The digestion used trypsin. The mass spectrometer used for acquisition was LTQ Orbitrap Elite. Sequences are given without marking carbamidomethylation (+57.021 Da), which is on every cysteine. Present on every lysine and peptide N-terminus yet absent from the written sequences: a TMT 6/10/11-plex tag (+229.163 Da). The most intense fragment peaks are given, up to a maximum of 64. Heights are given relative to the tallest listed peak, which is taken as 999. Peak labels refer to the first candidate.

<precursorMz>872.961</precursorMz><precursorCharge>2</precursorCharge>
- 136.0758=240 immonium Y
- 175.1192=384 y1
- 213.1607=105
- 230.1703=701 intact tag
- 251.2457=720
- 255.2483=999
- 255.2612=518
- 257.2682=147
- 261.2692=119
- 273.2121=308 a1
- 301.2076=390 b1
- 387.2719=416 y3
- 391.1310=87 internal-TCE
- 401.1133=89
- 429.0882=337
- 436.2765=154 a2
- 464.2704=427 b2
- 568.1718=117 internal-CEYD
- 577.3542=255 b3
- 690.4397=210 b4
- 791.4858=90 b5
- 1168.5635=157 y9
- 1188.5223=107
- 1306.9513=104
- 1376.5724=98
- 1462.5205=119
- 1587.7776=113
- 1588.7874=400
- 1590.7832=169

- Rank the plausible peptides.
  AYILTCEYDVLR
Reliability: 0.99

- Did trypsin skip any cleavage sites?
  The peptide contains none.

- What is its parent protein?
  Neutral cholesterol ester hydrolase 1 (A0A3Q2DBA8), residues 351 to 362; number of other genes with the same peptide: 1.

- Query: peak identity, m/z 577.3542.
  m/z 577.3542: b3, the first 3 residues (AYI), charge 1+.